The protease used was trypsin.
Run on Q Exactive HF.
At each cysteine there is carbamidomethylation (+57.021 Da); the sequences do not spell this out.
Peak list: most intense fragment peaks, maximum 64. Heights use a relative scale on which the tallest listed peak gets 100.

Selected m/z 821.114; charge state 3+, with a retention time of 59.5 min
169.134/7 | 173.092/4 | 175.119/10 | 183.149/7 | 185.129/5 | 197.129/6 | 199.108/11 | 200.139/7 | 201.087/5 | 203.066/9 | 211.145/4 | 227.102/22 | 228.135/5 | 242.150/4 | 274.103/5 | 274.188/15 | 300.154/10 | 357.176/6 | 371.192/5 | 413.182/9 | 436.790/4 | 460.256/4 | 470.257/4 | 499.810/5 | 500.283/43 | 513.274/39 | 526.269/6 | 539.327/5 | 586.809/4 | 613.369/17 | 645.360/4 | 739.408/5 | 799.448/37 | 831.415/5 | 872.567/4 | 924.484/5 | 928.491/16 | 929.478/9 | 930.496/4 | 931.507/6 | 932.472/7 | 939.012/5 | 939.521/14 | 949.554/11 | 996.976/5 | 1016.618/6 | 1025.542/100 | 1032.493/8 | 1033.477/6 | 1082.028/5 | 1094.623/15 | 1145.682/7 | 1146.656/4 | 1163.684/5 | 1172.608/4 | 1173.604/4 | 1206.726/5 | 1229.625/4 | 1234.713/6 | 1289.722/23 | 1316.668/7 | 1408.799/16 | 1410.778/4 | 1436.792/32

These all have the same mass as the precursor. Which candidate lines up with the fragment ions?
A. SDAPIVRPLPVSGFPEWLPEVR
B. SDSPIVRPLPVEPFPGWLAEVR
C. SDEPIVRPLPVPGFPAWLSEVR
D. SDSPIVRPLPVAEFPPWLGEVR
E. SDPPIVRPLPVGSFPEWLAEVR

Select A (SDAPIVRPLPVSGFPEWLPEVR).

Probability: 99%
Explained peaks: 169.134 -> internal PV-CO | 175.119 -> y1 | 183.149 -> internal PI-CO | 197.129 -> internal PV | 199.108 -> internal PE-CO | 203.066 -> b2 | 211.145 -> internal PI | 227.102 -> internal PE | 274.103 -> b3 | 274.188 -> y2 | 413.182 -> internal PEW | 500.283 -> y4 | 513.274 -> y8++ | 526.269 -> internal PEWL | 586.809 -> y9++ | 613.369 -> y5 | 645.360 -> b13++ | 739.408 -> b7 | 799.448 -> y6 | 928.491 -> y7 | 931.507 -> y16-NH3++ | 949.554 -> b9 | 1025.542 -> y8 | 1094.623 -> y19++ | 1145.682 -> b11 | 1172.608 -> y9 | 1173.604 -> y9 isotope | 1229.625 -> y10 | 1289.722 -> b13 | 1316.668 -> y11 | 1408.799 -> a14 | 1436.792 -> b14